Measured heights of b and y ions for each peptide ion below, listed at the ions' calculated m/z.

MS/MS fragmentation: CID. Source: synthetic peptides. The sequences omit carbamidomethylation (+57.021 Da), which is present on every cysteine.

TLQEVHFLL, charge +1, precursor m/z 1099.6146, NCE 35
[343.198,6] b(3);
[472.240,16] b(4);
[529.313,166] y(4);
[571.309,46] b(5);
[628.382,60] y(5);
[708.367,188] b(6);
[757.424,19] y(6);
[855.436,882] b(7);
[885.483,22] y(7);
[968.520,1000] b(8);
[998.567,9] y(8)

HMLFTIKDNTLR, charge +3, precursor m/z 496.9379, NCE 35
[175.119,58] y(1);
[195.129,9] y(3)++;
[252.150,20] y(4)++;
[265.133,1] b(4)++;
[269.107,265] b(2);
[288.203,24] y(2);
[309.664,31] y(5)++;
[315.657,28] b(5)++;
[372.199,8] b(6)++;
[373.711,294] y(6)++;
[382.191,41] b(3);
[389.251,41] y(3);
[430.253,93] y(7)++;
[436.247,26] b(7)++;
[480.777,79] y(8)++;
[503.294,169] y(4);
[529.259,67] b(4);
[550.781,28] b(9)++;
[554.311,175] y(9)++;
[610.854,914] y(10)++;
[618.321,783] y(5);
[630.307,187] b(5);
[657.847,13] b(11)++;
[676.374,1000] y(11)++;
[743.391,224] b(6);
[746.416,294] y(6);
[859.500,42] y(7);
[871.486,12] b(7);
[960.547,29] y(8);
[986.513,2] b(8);
[1100.556,5] b(9);
[1107.616,5] y(9)

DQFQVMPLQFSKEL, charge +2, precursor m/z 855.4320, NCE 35
[244.093,23] b(2);
[261.145,10] y(2);
[389.239,52] y(3);
[391.161,53] b(3);
[476.271,132] y(4);
[481.271,6] y(8)++;
[519.220,70] b(4);
[596.326,19] y(10)++;
[618.288,316] b(5);
[623.340,214] y(5);
[660.355,14] y(11)++;
[725.363,45] b(12)++;
[733.889,221] y(12)++;
[749.329,374] b(6);
[751.398,231] y(6);
[789.885,612] b(13)++;
[797.919,48] y(13)++;
[846.381,72] b(7);
[864.483,15] y(7);
[959.466,206] b(8);
[961.535,1000] y(8);
[1087.524,187] b(9);
[1092.576,577] y(9);
[1191.644,176] y(10);
[1234.593,199] b(10);
[1319.703,98] y(11);
[1321.625,84] b(11);
[1449.719,65] b(12);
[1466.771,50] y(12);
[1578.762,3] b(13)

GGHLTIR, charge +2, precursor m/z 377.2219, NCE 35
[115.050,2] b(2);
[175.119,68] y(1);
[183.100,1] b(4)++;
[233.624,1] b(5)++;
[252.109,242] b(3);
[288.203,44] y(2);
[290.166,3] b(6)++;
[320.200,1000] y(5)++;
[348.711,76] y(6)++;
[365.193,143] b(4);
[389.251,404] y(3);
[466.241,32] b(5);
[502.335,538] y(4);
[579.325,22] b(6);
[639.394,15] y(5);
[696.415,1] y(6)

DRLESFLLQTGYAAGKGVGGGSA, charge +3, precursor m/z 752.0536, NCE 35
[234.108,4] y(3);
[272.135,3] b(2);
[291.130,23] y(4);
[301.151,3] b(5)++;
[345.182,2] y(9)++;
[348.151,102] y(5);
[380.701,2] y(10)++;
[385.219,6] b(3);
[416.220,10] y(11)++;
[431.227,7] b(7)++;
[447.220,10] y(6);
[497.751,14] y(12)++;
[504.241,91] y(7);
[514.262,18] b(4);
[526.262,13] y(13)++;
[551.798,15] b(9)++;
[601.294,16] b(5);
[602.322,39] b(10)++;
[630.833,24] b(11)++;
[632.336,68] y(8);
[640.815,14] y(15)++;
[689.358,276] y(9);
[712.364,128] b(12)++;
[760.395,59] y(10);
[783.402,201] b(14)++;
[811.912,91] b(15)++;
[831.432,71] y(11);
[861.446,37] b(7);
[870.949,22] y(19)++;
[875.960,252] b(16)++;
[904.471,61] b(17)++;
[935.471,19] y(20)++;
[954.005,1000] b(18)++;
[974.531,28] b(8);
[982.515,499] b(19)++;
[994.495,34] y(12);
[1011.026,51] b(20)++;
[1039.537,83] b(21)++;
[1051.517,18] y(13);
[1102.589,15] b(9);
[1152.564,11] y(14);
[1203.637,13] b(10);
[1260.658,9] b(11);
[1280.623,1] y(15);
[1393.707,1] y(16);
[1423.722,8] b(12);
[1494.759,3] b(13);
[1565.796,3] b(14);
[1622.817,1] b(15)

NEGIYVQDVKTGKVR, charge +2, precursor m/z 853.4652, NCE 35
[244.093,14] b(2);
[274.187,34] y(2);
[301.114,203] b(3);
[394.261,15] y(7)++;
[402.282,51] y(3);
[414.198,78] b(4);
[459.304,189] y(4);
[515.804,83] y(9)++;
[560.352,361] y(5);
[565.338,69] y(10)++;
[577.262,120] b(5);
[624.317,135] b(11)++;
[646.870,593] y(11)++;
[676.330,156] b(6);
[688.446,504] y(6);
[703.412,203] y(12)++;
[731.922,997] y(13)++;
[766.409,60] b(14)++;
[787.515,1000] y(7);
[796.444,197] y(14)++;
[804.389,137] b(7);
[902.542,430] y(8);
[919.416,146] b(8);
[1018.484,73] b(9);
[1030.600,732] y(9);
[1129.669,495] y(10);
[1146.579,60] b(10);
[1247.627,66] b(11);
[1292.732,645] y(11);
[1304.648,25] b(12);
[1405.816,39] y(12);
[1432.743,34] b(13);
[1462.838,50] y(13);
[1531.812,99] b(14)

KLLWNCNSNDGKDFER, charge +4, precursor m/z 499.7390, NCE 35
[175.119,55] y(1);
[226.119,11] y(3)++;
[232.122,5] y(5)+++;
[242.186,52] b(2);
[251.129,3] y(6)+++;
[271.178,83] b(4)++;
[283.632,20] y(4)++;
[289.472,115] y(7)+++;
[304.162,22] y(2);
[327.486,29] y(8)+++;
[328.200,168] b(5)++;
[355.270,254] b(3);
[356.497,93] y(9)+++;
[376.190,191] y(6)++;
[394.511,109] y(10)+++;
[408.215,422] b(6)++;
[433.704,75] y(7)++;
[447.854,402] y(11)+++;
[451.230,81] y(3);
[465.237,206] b(7)++;
[477.566,74] b(12)+++;
[485.869,257] y(12)+++;
[508.753,49] b(8)++;
[534.241,502] y(9)++;
[541.350,242] b(4);
[547.895,467] y(13)+++;
[564.931,1000] b(14)+++;
[565.774,66] b(9)++;
[566.257,66] y(4);
[585.590,283] y(14)+++;
[591.263,591] y(10)++;
[607.946,103] b(15)+++;
[623.285,280] y(15)+++;
[623.288,280] b(10)++;
[655.393,92] b(5);
[671.278,353] y(11)++;
[694.352,6] y(5);
[715.846,13] b(12)++;
[728.299,33] y(12)++;
[751.373,3] y(6);
[773.359,13] b(13)++;
[815.423,224] b(6);
[821.339,3] y(13)++;
[846.894,4] b(14)++;
[866.400,2] y(7);
[929.466,7] b(7);
[980.443,1] y(8)

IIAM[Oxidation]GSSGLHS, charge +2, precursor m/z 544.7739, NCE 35
[227.175,201] b(2);
[243.109,63] y(2);
[250.627,1] y(5)++;
[294.143,1] y(6)++;
[298.213,76] b(3);
[356.193,11] y(3);
[396.171,51] y(8)++;
[413.214,60] y(4);
[431.690,650] y(9)++;
[445.248,76] b(4);
[488.232,162] y(10)++;
[492.253,203] b(10)++;
[500.246,64] y(5);
[502.269,34] b(5);
[587.278,52] y(6);
[589.301,15] b(6);
[644.300,286] y(7);
[676.333,16] b(7);
[733.355,7] b(8);
[791.335,176] y(8);
[846.439,37] b(9);
[862.372,1000] y(9);
[975.456,29] y(10);
[983.498,1] b(10)

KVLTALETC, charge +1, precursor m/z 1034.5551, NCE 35
[341.255,21] b(3);
[409.139,20] y(3);
[442.302,50] b(4);
[513.340,145] b(5);
[522.223,18] y(4);
[593.260,41] y(5);
[626.424,348] b(6);
[694.308,73] y(6);
[755.466,884] b(7);
[807.392,95] y(7);
[856.514,1000] b(8);
[906.460,31] y(8)

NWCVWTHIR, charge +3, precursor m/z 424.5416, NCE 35
[175.119,19] y(1);
[213.135,24] y(3)++;
[263.658,29] y(4)++;
[288.203,32] y(2);
[301.130,167] b(2);
[356.698,73] y(5)++;
[406.232,208] y(6)++;
[425.262,24] y(3);
[461.160,17] b(3);
[486.248,1000] y(7)++;
[492.711,6] b(7)++;
[526.310,83] y(4);
[549.253,4] b(8)++;
[560.229,9] b(4);
[579.287,219] y(8)++;
[712.389,37] y(5);
[746.308,2] b(5);
[811.457,5] y(6);
[847.356,1] b(6);
[971.488,2] y(7);
[984.414,1] b(7)

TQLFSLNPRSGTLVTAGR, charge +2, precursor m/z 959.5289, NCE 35
[303.178,75] y(3);
[343.198,187] b(3);
[404.225,188] y(4);
[431.243,19] y(9)++;
[490.266,51] b(4);
[503.294,174] y(5);
[509.294,47] y(10)++;
[529.293,23] b(9)++;
[557.820,535] y(11)++;
[577.298,73] b(5);
[601.320,23] b(11)++;
[614.841,96] y(12)++;
[616.378,244] y(6);
[651.844,54] b(12)++;
[671.383,231] y(13)++;
[690.382,86] b(6);
[714.900,231] y(14)++;
[717.425,106] y(7);
[774.447,369] y(8);
[788.434,150] y(15)++;
[804.425,133] b(7);
[808.444,65] b(15)++;
[861.479,1000] y(9);
[872.473,144] b(17)++;
[901.478,106] b(8);
[909.005,199] y(17)++;
[1017.580,61] y(10);
[1057.579,275] b(9);
[1114.633,294] y(11);
[1144.611,136] b(10);
[1201.632,111] b(11);
[1228.676,65] y(12);
[1302.680,140] b(12);
[1341.760,19] y(13);
[1415.764,213] b(13);
[1428.792,46] y(14);
[1514.833,599] b(14);
[1575.860,51] y(15);
[1615.880,213] b(15);
[1686.917,67] b(16);
[1688.944,21] y(16);
[1743.939,464] b(17)

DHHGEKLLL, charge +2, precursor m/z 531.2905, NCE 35
[224.090,2] b(4)++;
[245.186,68] y(2);
[253.093,288] b(2);
[308.207,1] y(5)++;
[336.718,2] y(6)++;
[352.659,8] b(6)++;
[358.270,5] y(3);
[390.152,64] b(3);
[405.248,138] y(7)++;
[409.201,127] b(7)++;
[447.173,4] b(4);
[465.743,1000] b(8)++;
[473.777,722] y(8)++;
[486.365,30] y(4);
[576.216,35] b(5);
[615.408,27] y(5);
[672.429,160] y(6);
[704.311,41] b(6);
[809.488,314] y(7);
[817.395,64] b(7);
[930.479,26] b(8);
[946.547,1] y(8)

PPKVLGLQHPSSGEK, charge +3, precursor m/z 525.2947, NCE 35
[147.113,1] y(1);
[162.108,8] b(3)++;
[167.092,10] y(3)++;
[195.113,18] b(2);
[210.608,11] y(4)++;
[254.124,13] y(5)++;
[268.184,6] b(5)++;
[276.155,14] y(2);
[302.650,89] y(6)++;
[323.208,38] b(3);
[333.177,16] y(3);
[353.237,18] b(7)++;
[371.180,125] y(7)++;
[417.266,45] b(8)++;
[420.209,44] y(4);
[422.276,26] b(4);
[435.209,21] y(8)++;
[485.795,826] b(9)++;
[491.751,40] y(9)++;
[507.241,248] y(5);
[520.262,22] y(10)++;
[534.322,23] b(10)++;
[535.360,45] b(5);
[576.804,154] y(11)++;
[577.838,43] b(11)++;
[592.382,34] b(6);
[604.294,1000] y(6);
[621.354,30] b(12)++;
[626.338,197] y(12)++;
[649.864,51] b(13)++;
[690.386,183] y(13)++;
[705.466,108] b(7);
[714.386,459] b(14)++;
[738.912,491] y(14)++;
[741.353,179] y(7);
[833.524,155] b(8);
[869.411,27] y(8);
[970.583,67] b(9);
[982.495,3] y(9);
[1039.517,16] y(10);
[1152.601,8] y(11);
[1154.668,1] b(11);
[1241.700,1] b(12);
[1251.669,10] y(12)